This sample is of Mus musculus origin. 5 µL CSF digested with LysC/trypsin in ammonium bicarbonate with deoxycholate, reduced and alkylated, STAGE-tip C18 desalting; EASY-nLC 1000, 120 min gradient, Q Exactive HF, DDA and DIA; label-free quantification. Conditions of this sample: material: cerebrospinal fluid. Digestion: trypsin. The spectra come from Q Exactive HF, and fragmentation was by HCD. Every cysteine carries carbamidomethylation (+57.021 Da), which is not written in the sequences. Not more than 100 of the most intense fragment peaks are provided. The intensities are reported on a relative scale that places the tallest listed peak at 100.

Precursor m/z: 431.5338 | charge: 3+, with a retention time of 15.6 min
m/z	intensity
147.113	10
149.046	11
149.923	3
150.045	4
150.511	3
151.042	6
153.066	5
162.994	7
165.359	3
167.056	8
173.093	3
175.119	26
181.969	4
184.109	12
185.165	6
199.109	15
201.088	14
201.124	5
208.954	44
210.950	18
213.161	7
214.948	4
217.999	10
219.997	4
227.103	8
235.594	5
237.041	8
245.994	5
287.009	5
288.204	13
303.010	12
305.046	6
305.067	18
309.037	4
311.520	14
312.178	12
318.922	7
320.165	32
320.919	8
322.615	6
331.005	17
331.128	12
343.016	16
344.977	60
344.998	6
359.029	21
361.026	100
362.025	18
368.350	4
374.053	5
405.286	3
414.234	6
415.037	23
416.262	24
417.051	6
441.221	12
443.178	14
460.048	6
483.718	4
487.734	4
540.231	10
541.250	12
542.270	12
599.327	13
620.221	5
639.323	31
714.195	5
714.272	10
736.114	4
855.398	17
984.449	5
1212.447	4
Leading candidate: NPPETDPTEHR (99%)
Molecular formula: C53H81N17O21; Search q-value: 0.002; Protein match: Carboxylic ester hydrolase (Ces1b, D3Z5G7); Protein positions: 554-564; Measured neutral mass: 1291.580 Da
Assigned peaks: {"175.12": "y1+", "184.11": "a2+", "312.18": "y2+", "320.17": "y5++", "441.22": "y3+", "483.72": "y8-H2O++", "541.25": "y9++", "542.27": "y4+", "639.32": "y5+", "855.40": "y7+", "984.45": "y8+"}